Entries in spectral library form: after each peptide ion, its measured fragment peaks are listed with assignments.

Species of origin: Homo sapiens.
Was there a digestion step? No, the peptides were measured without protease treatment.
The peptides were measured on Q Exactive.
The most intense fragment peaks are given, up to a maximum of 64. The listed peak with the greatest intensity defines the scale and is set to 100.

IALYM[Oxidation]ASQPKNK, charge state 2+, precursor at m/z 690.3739
123.243 39
136.061 25
152.057 49
157.134 30 a2
166.054 20
185.128 52 b2
204.893 21
205.109 36
261.158 22 y2
348.832 19
486.305 99 y4
492.937 28
493.016 100
505.237 33
664.391 32
772.430 72 y7
919.464 49 y8
1082.525 60 y9
1083.508 46
Posterior probability: 99%

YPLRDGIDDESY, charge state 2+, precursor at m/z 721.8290
136.063 3
136.076 50 imm. Y
152.057 3
165.055 17
166.054 4
173.128 23
182.081 42 y1
201.124 5
217.082 3 int. ES
223.108 6
231.062 4 int. DD
233.129 6 a2
251.103 6 y2-H2O
257.196 5
261.124 5 b2
269.113 42 y2
332.110 4 int. DES
360.103 3 int. DDE
384.206 3
415.182 3
465.737 3 b8++
492.839 3
530.310 4 b4
540.749 6
549.758 5
622.277 3 b11-H2O++
645.337 3 b5
672.294 3
697.264 3
702.354 6 b6
767.404 7
768.289 4
785.377 6
787.450 11 a7
815.440 23 b7
882.433 36
914.422 4
930.467 27 b8
972.485 3
983.473 8
1001.447 4
1011.475 25
1027.482 6 b9-H2O
1028.467 4 b9-NH3
1045.496 100 b9
1069.446 10 y9
1080.489 6
1098.505 3
1099.518 3
1146.542 27 a10
1157.517 3 b10-NH3
1174.536 88 b10
1182.523 15 y10
1215.578 3
1232.626 3
1233.575 13 a11
1243.554 14 b11-H2O
1244.575 5
1261.572 36 b11
1279.576 31 y11
1347.626 3
1418.680 4
1442.652 7 p
1959.947 6
Posterior probability: 99%

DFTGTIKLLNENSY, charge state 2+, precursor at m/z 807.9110
120.079 51 imm. F
123.392 22
129.102 32
132.339 9
136.062 27
136.076 44 imm. Y
139.156 10
152.057 32
182.081 37 y1
183.149 12
199.671 11
202.084 22 int. NS
235.108 100 a2
242.114 12
244.093 30 int. NE
263.103 60 b2
269.113 28 y2
318.146 13
357.179 12 int. LNE
359.192 13
364.151 16 b3
366.129 19 y3-NH3
401.236 14
493.529 21
493.602 22
504.212 18 b5-H2O
529.264 19
586.832 13
617.294 35 b6-H2O
668.846 12
737.912 15
876.480 28 b8
963.485 16 y8-NH3
971.555 16 b9-H2O
980.501 28 y8
989.561 37 b9
1103.635 21
1125.591 16
1218.954 16
1232.674 17
1234.644 21 y11-NH3
Posterior probability: 99%